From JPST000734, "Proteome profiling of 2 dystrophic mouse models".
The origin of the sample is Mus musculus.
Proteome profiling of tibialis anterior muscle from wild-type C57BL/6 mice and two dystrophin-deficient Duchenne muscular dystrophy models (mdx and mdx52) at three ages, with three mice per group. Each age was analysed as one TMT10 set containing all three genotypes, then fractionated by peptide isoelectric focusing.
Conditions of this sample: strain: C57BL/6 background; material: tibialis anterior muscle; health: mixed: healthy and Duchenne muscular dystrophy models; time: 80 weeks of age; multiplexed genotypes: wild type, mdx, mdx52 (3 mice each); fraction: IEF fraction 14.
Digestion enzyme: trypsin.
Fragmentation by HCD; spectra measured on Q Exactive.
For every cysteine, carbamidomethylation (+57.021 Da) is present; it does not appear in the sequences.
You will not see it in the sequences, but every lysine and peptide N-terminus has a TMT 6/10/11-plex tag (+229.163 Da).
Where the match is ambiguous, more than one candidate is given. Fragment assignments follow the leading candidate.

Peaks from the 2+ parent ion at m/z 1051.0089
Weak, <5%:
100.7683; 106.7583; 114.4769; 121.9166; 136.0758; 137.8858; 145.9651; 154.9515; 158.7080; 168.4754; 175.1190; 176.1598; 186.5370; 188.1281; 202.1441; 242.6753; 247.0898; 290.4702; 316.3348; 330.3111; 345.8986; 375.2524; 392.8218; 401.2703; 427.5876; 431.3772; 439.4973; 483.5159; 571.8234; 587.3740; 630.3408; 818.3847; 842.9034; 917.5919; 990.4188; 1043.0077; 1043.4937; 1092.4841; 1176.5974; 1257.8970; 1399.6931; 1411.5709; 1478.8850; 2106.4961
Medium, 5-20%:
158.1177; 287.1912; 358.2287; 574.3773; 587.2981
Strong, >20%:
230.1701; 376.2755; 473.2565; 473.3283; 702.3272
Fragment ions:
376.2755	y1
473.3283	y2
574.3773	y3
1399.6931	y12
287.1912	b1
358.2287	b2
473.2565	b3
587.2981	b4
702.3272	b5
136.0758	immonium Y
230.1701	tag ion
Top candidate: GADNDGSGSESGYTTPK
Conf.: 0.99
Mods: only the fixed ones | Chemical formula: C81[13C]8H139N21[15N]2O35 | Calculated monoisotopic mass: 2100.0013 Da | Explained intensity: 68% | Bonds covered: 8 of 16 | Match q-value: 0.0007 | Source protein: FMR1-interacting protein NUFIP2 (Nufip2, Q5F2E7) | Order not fixed by the main ion series: G6-T14